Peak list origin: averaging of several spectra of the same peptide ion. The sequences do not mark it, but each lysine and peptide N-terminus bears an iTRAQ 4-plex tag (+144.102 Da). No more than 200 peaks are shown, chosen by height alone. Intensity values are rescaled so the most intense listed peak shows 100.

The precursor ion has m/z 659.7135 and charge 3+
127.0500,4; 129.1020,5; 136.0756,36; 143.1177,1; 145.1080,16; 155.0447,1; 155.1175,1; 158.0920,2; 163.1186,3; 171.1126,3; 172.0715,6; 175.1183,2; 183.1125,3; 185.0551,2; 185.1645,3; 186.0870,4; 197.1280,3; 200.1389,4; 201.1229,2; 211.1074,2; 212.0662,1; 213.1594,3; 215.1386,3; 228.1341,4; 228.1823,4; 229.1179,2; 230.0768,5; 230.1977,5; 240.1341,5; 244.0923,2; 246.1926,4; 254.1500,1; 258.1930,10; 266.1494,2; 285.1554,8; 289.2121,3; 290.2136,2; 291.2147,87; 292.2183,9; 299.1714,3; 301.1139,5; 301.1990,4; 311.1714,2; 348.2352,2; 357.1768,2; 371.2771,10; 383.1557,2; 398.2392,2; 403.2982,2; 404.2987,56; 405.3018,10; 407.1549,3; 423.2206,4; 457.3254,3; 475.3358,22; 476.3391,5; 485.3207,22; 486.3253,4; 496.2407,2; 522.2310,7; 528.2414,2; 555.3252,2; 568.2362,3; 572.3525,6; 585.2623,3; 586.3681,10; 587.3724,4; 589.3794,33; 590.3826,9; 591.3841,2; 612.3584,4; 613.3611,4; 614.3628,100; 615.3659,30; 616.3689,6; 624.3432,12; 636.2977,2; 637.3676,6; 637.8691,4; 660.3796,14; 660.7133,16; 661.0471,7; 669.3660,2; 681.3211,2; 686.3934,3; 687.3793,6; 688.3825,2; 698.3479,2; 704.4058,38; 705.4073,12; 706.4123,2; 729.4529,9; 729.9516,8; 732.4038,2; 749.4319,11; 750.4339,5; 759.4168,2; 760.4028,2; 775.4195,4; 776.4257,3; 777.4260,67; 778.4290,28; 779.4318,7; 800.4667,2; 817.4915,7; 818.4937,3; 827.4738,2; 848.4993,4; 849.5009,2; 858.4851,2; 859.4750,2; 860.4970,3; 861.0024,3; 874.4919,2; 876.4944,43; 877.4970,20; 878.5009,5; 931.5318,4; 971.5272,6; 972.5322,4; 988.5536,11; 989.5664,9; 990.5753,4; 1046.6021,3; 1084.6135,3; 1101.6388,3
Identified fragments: 291.2147 is y1; 404.2987 is y2; 475.3358 is y3; 589.3794 is y4; 704.4058 is y5; 817.4915 is y6; 931.5318 is y7; 988.5536 is y8; 1101.6388 is y9; 258.1930 is b1; 371.2771 is b2; 485.3207 is b3; 614.3628 is b4; 777.4260 is b5; 876.4944 is b6; 1046.6021 is b8; 572.3525 is y4-NH3; 686.3934 is y5-H2O; 687.3793 is y5-NH3; 800.4667 is y6-NH3; 971.5272 is y8-NH3; 1084.6135 is y9-NH3; 759.4168 is b5-H2O; 760.4028 is b5-NH3; 858.4851 is b6-H2O; 859.4750 is b6-NH3; 230.1977 is a1; 457.3254 is a3; 586.3681 is a4; 749.4319 is a5; 848.4993 is a6; 143.1177 is int. LG-CO; 158.0920 is int. NA-CO; 171.1126 is int. LG; 172.0715 is int. GN; 185.1645 is int. VL-CO; 186.0870 is int. NA; 200.1389 is int. IN-CO; 201.1229 is int. LD-CO; 213.1594 is int. VL; 228.1341 is int. IN; 229.1179 is int. LD; 230.0768 is int. DN; 244.0923 is int. NE; 285.1554 is int. LGN; 299.1714 is int. NAI; 301.1139 is int. DNA; 357.1768 is int. INE; 398.2392 is int. LGNL; 407.1549 is int. NEY; 136.0756 is imm(Y); 145.1080 is tag ion; 292.2183 is y1 M+1; 405.3018 is y2 M+1; 476.3391 is y3 M+1; 486.3253 is b3 M+1; 587.3724 is a4 M+1; 590.3826 is y4 M+1; 591.3841 is y4 M+2; 615.3659 is b4 M+1; 616.3689 is b4 M+2; 688.3825 is y5-NH3 M+1; 705.4073 is y5 M+1; 706.4123 is y5 M+2; 750.4339 is a5 M+1; 778.4290 is b5 M+1; 779.4318 is b5 M+2; 818.4937 is y6 M+1; 849.5009 is a6 M+1; 877.4970 is b6 M+1; 878.5009 is b6 M+2; 972.5322 is y8-NH3 M+1; 989.5664 is y8 M+1; 990.5753 is y8 M+2
Interpretation: IINEYVLGNLDNAIK, confident, 99%
Elemental formula: C84[13C]6H149N21[15N]2O26
Matched intensity: 82%
Bond coverage: 14 of 14

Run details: Sampled organism(s): Plasmodium falciparum. Acquired with HCD fragmentation.